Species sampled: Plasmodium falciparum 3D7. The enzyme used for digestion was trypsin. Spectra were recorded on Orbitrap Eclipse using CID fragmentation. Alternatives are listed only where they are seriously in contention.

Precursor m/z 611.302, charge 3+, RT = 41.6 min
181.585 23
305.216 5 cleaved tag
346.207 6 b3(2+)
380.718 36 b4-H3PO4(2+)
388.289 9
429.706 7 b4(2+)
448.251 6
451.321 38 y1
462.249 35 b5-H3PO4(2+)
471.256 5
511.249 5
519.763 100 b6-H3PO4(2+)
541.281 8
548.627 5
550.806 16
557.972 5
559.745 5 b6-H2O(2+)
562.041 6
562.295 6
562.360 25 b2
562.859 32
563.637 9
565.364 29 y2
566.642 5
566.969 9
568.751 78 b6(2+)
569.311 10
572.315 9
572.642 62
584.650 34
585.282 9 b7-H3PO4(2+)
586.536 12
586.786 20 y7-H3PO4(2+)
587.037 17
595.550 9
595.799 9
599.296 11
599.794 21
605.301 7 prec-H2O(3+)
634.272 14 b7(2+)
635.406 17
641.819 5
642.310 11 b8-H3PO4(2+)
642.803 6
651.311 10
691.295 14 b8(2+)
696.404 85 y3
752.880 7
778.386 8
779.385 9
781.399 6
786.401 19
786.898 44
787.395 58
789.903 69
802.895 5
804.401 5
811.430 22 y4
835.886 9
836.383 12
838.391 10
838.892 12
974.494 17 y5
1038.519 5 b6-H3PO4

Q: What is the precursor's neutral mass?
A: Multiplying (m/z − 1.00728) by 3 gives a neutral mass of 1830.884 Da.

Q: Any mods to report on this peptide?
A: Yes, specifically a TMTpro tag on the N-terminus, phosphorylation on S4 and a TMTpro tag on K9.

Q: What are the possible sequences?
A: [TMTpro]-TRES[Phospho]YDMNK[TMTpro]
Confidence: 99%